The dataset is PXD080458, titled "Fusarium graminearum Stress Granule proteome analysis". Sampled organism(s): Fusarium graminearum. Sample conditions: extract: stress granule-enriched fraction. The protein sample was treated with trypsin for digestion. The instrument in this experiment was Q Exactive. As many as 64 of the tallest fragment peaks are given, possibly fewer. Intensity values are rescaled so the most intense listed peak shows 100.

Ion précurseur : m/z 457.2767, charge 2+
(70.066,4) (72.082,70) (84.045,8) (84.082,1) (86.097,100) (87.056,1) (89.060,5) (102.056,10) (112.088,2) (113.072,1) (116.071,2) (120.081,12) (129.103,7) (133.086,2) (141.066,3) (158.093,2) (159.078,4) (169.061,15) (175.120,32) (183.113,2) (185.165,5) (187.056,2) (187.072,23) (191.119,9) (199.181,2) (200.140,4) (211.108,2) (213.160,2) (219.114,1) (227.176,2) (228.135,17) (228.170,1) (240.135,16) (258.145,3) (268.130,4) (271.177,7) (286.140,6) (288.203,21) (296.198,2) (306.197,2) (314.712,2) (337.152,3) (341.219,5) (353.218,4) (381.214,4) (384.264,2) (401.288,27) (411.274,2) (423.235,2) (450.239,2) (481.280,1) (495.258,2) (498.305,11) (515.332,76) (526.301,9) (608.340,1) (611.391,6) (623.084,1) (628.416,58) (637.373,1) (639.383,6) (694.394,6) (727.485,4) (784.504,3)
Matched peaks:
y1	175.12
y2	288.20
y3	401.29
y4	515.33
y5	628.42
y5(2+)	314.71
y6	727.49
y7	784.50
b2	187.07
b3	286.14
y1-NH3	158.09
y2-NH3	271.18
y3-NH3	384.26
y4-NH3	498.31
y5-NH3	611.39
y5-NH3(2+)	306.20
b2-H2O	169.06
b3-H2O	268.13
b4-H2O	381.21
b5-H2O	495.26
b6-H2O	608.34
a1	102.06
a2	159.08
a3	258.15
internal VL-CO	185.17
internal IL-CO	199.18
internal LN-CO	200.14
internal VL	213.16
internal IL	227.18
internal LN	228.14
internal LNI	341.22
immonium V	72.08
immonium E-H2O	84.05
immonium L/I	86.10
immonium N	87.06
immonium R-NH3	112.09
Assignment: EGVLNILR (0.99)
Modified residues: none
Elemental formula: C40H72N12O12
Calculated monoisotopic mass: 912.5393 Da
Error: -0.5 ppm
Bonds covered: 7 of 7
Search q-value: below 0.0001
Precursor neutral mass: 912.539 Da
Residues the ladder does not order: none